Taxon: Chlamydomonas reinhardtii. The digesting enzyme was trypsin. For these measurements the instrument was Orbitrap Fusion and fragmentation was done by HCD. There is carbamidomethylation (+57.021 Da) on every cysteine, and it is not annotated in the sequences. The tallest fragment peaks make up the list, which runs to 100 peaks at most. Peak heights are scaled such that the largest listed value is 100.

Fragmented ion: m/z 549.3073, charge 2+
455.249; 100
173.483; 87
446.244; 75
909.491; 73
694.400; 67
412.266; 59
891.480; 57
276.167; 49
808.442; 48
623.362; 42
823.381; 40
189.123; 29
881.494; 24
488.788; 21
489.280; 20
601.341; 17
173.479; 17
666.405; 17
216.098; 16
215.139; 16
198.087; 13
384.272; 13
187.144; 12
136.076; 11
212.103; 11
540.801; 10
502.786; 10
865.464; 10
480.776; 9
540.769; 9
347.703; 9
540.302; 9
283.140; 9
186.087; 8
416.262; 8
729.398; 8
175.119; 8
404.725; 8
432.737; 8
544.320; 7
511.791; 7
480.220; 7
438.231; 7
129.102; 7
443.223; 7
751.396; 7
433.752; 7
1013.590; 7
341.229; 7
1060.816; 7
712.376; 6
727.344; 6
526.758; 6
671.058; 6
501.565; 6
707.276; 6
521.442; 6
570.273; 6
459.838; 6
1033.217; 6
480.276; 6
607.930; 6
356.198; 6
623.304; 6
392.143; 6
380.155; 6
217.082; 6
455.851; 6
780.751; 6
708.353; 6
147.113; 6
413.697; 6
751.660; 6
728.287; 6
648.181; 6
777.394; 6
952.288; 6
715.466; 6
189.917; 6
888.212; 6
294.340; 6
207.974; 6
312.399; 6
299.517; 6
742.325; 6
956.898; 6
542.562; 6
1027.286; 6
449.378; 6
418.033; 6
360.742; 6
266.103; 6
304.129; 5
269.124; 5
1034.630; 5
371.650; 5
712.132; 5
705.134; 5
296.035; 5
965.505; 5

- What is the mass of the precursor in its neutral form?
  1096.600 Da, i.e. (m/z − 1.00728) × 2.

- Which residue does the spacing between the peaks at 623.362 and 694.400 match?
  Gap: 71.038 | Match: alanine (A) | Residue mass: 71.037

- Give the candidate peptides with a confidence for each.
    RLAAPNANTLG, very strong, 99%

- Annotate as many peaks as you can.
  m/z 189.123: y2
m/z 341.229: b3
m/z 412.266: b4
m/z 623.362: b6
m/z 694.400: b7
m/z 347.703: b7++
m/z 808.442: b8
m/z 404.725: b8++
m/z 909.491: b9
m/z 455.249: b9++
m/z 511.791: b10++
m/z 891.480: b9-H2O
m/z 446.244: b9-H2O++
m/z 502.786: b10-H2O++
m/z 384.272: a4
m/z 666.405: a7
m/z 881.494: a9
m/z 540.302: precursor-H2O++
m/z 186.087: internal-NA
m/z 187.144: internal-TL-CO
m/z 198.087: internal-NT-H2O
m/z 212.103: internal-PN
m/z 215.139: internal-TL
m/z 216.098: internal-NT
m/z 283.140: internal-APN
m/z 540.801: precursor-H2O++ M+1

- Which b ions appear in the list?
  b3, b4, b6, b7, b8, b9 and b10.